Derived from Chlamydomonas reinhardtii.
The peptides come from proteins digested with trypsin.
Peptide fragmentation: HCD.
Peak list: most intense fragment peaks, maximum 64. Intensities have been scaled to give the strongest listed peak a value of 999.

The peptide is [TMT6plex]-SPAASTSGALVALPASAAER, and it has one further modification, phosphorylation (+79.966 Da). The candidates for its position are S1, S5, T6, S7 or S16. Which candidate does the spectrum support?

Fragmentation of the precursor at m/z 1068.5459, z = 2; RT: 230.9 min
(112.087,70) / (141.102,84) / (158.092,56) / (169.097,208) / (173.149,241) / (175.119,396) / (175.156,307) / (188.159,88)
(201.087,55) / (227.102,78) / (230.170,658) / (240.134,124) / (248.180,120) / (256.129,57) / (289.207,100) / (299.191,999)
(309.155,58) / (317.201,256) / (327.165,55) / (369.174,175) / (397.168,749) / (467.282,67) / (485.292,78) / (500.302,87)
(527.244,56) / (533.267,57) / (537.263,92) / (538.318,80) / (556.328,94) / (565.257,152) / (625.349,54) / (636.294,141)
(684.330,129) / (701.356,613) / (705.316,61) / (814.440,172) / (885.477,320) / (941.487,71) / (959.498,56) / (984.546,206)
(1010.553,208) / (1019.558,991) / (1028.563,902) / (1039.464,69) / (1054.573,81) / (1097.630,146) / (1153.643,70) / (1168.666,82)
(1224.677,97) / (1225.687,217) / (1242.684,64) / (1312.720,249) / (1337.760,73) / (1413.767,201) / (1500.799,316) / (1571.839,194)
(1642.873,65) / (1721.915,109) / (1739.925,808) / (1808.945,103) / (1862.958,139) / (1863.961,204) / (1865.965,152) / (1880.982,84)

Ion evidence (b1 at 397.168, y16 at 1500.799 and y19 at 1739.925) fits S1, not S5. It is S1, and not T6, that fits b1 at 397.168, y16 at 1500.799 and y19 at 1739.925. The modification must be on S1, not on S7, to fit b1 at 397.168, y16 at 1500.799 and y19 at 1739.925. site: S1 | peptide: [TMT6plex]-S[Phospho]PAASTSGALVALPASAAER.

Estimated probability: 0.99
Fragment matches: 112.087 imm(R-17); 141.102 internal PA-28; 158.092 y1-17; 169.097 internal PA; 175.119 y1; 201.087 internal AE; 230.170 tag ion; 240.134 internal PAA; 256.129 internal PAS; 327.165 internal PAAS; 369.174 a1; 397.168 b1; 467.282 b3-98; 527.244 internal PASAAE; 533.267 y5; 537.263 a3; 538.318 b4-98; 565.257 b3; 625.349 b5-98; 636.294 b4; 684.330 y7-17; 701.356 y7; 705.316 b5-18; 814.440 y8; 885.477 y9; 941.487 b9-98; 984.546 y10; 1019.558 precursor-98^2+; 1039.464 b9; 1054.573 b10-98; 1097.630 y11; 1153.643 b11-98; 1168.666 y12; 1224.677 b12-98; 1225.687 y13; 1312.720 y14; 1337.760 b13-98; 1413.767 y15; 1500.799 y16; 1571.839 y17; 1642.873 y18; 1721.915 y19-18; 1739.925 y19